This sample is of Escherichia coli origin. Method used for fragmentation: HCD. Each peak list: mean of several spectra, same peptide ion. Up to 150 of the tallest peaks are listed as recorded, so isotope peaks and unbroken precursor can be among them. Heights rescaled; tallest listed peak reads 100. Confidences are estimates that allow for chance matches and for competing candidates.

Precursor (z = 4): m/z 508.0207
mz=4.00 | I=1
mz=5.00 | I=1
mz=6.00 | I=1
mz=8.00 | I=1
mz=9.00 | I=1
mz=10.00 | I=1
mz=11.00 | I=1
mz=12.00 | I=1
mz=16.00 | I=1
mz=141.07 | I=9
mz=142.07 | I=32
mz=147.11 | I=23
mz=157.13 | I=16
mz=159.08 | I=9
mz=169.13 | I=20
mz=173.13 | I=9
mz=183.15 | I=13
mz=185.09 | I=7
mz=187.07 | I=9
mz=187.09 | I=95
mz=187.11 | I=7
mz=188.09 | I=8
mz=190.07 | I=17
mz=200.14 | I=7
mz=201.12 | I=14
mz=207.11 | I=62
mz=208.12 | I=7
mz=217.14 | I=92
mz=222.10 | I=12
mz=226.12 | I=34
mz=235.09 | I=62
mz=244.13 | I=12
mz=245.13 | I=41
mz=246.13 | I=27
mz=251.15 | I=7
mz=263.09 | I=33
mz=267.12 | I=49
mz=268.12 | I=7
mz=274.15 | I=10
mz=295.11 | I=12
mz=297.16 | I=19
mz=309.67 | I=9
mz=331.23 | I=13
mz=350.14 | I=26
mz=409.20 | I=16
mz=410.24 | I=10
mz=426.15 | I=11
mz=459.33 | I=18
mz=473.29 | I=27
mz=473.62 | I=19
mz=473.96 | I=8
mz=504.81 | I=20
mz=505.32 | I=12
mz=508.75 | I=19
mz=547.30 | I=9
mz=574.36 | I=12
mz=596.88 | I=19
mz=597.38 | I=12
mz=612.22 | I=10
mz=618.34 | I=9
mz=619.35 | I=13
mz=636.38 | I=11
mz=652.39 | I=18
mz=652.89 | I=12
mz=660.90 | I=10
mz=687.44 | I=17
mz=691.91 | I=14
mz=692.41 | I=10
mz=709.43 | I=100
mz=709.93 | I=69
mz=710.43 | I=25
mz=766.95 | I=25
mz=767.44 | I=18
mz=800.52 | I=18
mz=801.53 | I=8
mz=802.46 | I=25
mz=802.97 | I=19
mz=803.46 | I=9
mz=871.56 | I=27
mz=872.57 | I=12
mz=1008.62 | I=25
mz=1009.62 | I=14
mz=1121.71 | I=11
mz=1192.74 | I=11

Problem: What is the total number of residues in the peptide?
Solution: It has 18 residues.

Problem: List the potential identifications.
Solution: MMYADPQALHALLDKLAK - 99%

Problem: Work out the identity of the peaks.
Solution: y1 at 147.11, y3 at 331.23, y4 at 459.33, y5 at 574.36, y6 at 687.44, y7 at 800.52, y8 at 871.56, y9 at 1008.62, y9++ at 504.81, y10 at 1121.71, y11 at 1192.74, y11++ at 596.88, y12++ at 660.90, y13++ at 709.43, y13+++ at 473.29, y14++ at 766.95, y15++ at 802.46, b2 at 263.09, b3 at 426.15, b5 at 612.22, y2-H2O at 200.14, y2-NH3 at 201.12, y12-NH3++ at 652.39, a2 at 235.09, int(AD-CO) at 159.08, int(AD) at 187.07, int(PQ) at 226.12, int(DK) at 244.13, int(LH) at 251.15, int(MY-CO) at 267.12, int(MY) at 295.11, int(PQA) at 297.16, int(YAD) at 350.14, int(PQAL) at 410.24, int(PQALH) at 547.30, int(PQALHA) at 618.34, int(MY-CO) iso1 at 268.12, y13+++ iso1 at 473.62, y13+++ iso2 at 473.96, y9++ iso1 at 505.32, y11++ iso1 at 597.38, y12-NH3++ iso1 at 652.89, y13++ iso1 at 709.93, y13++ iso2 at 710.43, y14++ iso1 at 767.44, y7 iso1 at 801.53, y15++ iso1 at 802.97, y15++ iso2 at 803.46, y8 iso1 at 872.57, y9 iso1 at 1009.62

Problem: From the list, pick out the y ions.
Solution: y1, y3, y4, y5, y6, y7, y8, y9, y10, y11, y12, y13, y14 and y15.

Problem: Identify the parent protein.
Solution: Uroporphyrinogen decarboxylase (hemE, P29680), residues 170 to 187.

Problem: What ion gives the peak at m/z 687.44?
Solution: The annotation at m/z 687.44 is y6, which stands for the last 6 residues (LDKLAK), charge 1+.

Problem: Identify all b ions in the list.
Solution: b2, b3 and b5.